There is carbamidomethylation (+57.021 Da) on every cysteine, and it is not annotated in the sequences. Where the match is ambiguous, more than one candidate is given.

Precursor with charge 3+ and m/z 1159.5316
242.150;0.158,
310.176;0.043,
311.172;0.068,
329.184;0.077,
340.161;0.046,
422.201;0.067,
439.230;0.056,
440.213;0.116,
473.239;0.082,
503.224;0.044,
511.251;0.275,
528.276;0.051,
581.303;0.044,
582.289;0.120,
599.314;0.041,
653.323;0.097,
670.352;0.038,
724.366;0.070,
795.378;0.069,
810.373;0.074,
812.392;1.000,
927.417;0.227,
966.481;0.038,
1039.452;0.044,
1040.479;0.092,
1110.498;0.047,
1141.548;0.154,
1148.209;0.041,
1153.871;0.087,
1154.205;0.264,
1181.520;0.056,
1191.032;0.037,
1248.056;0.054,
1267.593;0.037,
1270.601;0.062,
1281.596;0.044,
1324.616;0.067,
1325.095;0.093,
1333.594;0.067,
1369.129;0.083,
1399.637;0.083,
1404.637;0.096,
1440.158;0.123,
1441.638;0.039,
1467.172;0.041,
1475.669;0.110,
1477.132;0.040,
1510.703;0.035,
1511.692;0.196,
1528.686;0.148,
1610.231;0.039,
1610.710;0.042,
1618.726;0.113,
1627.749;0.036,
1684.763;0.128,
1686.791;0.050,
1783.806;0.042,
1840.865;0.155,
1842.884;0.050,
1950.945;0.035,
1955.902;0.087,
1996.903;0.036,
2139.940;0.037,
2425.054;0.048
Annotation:
y2 +YK 310.176
y3 +Y 473.239
y6 +PNQ 812.392
y7 +D 927.417
y9 +TL 1141.548
y10 +E 1270.601
y11 +E 1399.637
y12 +E 1528.686
y13 +V 1627.749
y14 +G 1684.763
y16 +GV 1840.865
y29²⁺ 1510.703
b2 +QL 242.150
b3 +S 329.184
b5 +QA 528.276
b6 +A 599.314
b7 +A 670.352
y6-NH3 795.378
y13-NH3 1610.710
y21-NH3²⁺ 1181.520
b3-H2O 311.172
b4-H2O 439.230
b4-NH3 440.213
b5-NH3 511.251
b6-H2O 581.303
b6-NH3 582.289
b7-NH3 653.323
b8-NH3 724.366
b17-NH3²⁺ 810.373
b27-NH3²⁺ 1324.616
prec-NH3³⁺ 1153.871
PNQ internal 340.161
PNQY internal 503.224
prec-NH3³⁺ 13C 1154.205
Shortlist:
- QLSQAAAAAATNHTADNGVGVEEETLDPNQYYK	90%
Chemical formula: C147H226N42O56; Cleavages seen: 17 of 32; Order not shown by the fragments: Q1-L2, A8-N17, G18-V19, T25-L26, P28-Q30, Y32-K33

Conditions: organism=Cricetulus griseus. Conditions of this sample: strain: CHO-K1 (monoclonal antibody producing); material: cells; medium: SFM-II; treatment: 37 °C (no shift). Protease for the digest: trypsin. Instrument: Orbitrap Eclipse (fragmentation by HCD).